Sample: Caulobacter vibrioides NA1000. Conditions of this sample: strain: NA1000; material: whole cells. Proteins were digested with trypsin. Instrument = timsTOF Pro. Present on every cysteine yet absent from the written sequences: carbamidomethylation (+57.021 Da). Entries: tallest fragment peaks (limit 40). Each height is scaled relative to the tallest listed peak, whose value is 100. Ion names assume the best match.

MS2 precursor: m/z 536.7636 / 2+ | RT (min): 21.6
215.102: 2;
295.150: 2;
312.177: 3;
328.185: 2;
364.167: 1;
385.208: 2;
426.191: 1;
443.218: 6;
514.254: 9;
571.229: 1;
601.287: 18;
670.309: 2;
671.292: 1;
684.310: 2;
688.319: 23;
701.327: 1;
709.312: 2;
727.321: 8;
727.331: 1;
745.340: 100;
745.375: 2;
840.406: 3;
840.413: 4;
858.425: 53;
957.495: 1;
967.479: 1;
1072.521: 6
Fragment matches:
* 215.102 = b2
* 295.150 = y2-NH3
* 312.177 = y2
* 328.185 = b3
* 364.167 = y7-H2O++
* 385.208 = b4
* 426.191 = y3-NH3
* 443.218 = y3
* 514.254 = y4
* 601.287 = y5
* 670.309 = y6-H2O
* 671.292 = y6-NH3
* 688.319 = y6
* 727.331 = y7-H2O
* 745.340 = y7
* 840.413 = y8-H2O
* 858.425 = y8
* 957.495 = y9
* 1072.521 = prec
Suggested sequence: DVLGSSAMHR
Confidence: confident, 99%
Modified residues: none; Chemical formula: C43H73N15O15S; Calculated mass: 1071.5131 Da; Intensity explained: 92%; Source protein: non-specific protein-tyrosine kinase (CCNA_00163, A0A0H3C4L4); Residues: 633-642